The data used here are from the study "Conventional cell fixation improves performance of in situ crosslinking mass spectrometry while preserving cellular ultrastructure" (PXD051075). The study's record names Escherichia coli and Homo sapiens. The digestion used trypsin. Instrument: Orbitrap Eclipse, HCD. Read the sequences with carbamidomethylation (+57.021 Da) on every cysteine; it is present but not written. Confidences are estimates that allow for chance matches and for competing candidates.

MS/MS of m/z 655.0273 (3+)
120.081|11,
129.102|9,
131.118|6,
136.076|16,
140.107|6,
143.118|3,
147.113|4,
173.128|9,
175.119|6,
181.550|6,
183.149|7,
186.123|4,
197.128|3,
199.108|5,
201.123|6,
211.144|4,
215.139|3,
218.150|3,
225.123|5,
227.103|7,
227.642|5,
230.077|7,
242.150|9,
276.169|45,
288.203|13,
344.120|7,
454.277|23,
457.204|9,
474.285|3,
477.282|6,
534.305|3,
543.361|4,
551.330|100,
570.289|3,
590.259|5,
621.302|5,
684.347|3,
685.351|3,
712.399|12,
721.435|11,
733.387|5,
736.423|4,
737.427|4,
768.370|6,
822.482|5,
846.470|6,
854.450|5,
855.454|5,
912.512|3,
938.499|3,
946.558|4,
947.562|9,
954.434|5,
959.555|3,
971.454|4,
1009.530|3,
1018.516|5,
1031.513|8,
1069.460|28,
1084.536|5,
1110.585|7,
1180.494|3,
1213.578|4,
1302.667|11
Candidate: K(+56.03)HSQFIGYPITLFVEK
Posterior probability: 0.40
Next best: none close
Measured neutral mass: 1962.060 Da
Matched peaks:
  136.076 imm. Y
  120.081 imm. F
  129.102 y1-H2O
  854.450 b7
  147.113 y1
  946.558 y8
  736.423 y6
  684.347 b5